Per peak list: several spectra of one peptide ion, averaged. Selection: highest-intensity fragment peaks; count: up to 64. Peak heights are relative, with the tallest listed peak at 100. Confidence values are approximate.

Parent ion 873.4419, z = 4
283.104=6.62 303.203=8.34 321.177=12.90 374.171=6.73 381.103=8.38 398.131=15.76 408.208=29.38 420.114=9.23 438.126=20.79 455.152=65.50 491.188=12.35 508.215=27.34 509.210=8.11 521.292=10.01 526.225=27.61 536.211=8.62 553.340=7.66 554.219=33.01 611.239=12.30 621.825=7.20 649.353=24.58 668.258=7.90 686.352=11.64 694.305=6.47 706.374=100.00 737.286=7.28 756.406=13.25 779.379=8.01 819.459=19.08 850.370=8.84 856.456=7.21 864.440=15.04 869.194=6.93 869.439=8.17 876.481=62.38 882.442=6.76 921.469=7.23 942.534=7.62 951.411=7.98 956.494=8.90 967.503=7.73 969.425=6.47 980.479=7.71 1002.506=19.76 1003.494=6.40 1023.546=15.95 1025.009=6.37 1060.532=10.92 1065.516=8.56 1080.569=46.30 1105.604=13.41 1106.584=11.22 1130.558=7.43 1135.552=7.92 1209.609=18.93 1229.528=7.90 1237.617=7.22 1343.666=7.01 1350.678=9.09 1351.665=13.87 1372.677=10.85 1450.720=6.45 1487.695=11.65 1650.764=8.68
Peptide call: ALDRDGKPFELEADGLLAIC(+57.02)IQHEMDHLVGK [highly likely]
Mods: carbamidomethylation on C20
Explained intensity: 16%
Taxon: Escherichia coli
Explained peaks:
ion	m/z
y3	303.203
y5	553.340
y9	1065.516
y14	1650.764
y15 2+	882.442
y17 2+	967.503
y18 2+	1025.009
y19 2+	1060.532
b7	756.406
b11 2+	621.825
b12 2+	686.352
b14 2+	779.379
b16 2+	864.440
b18 2+	956.494
y22-NH3 2+	1237.617
p-NH3 4+	869.194
p-NH3 4+ iso1	869.439

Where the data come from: The sample is from Escherichia coli. Fragmentation was done with HCD.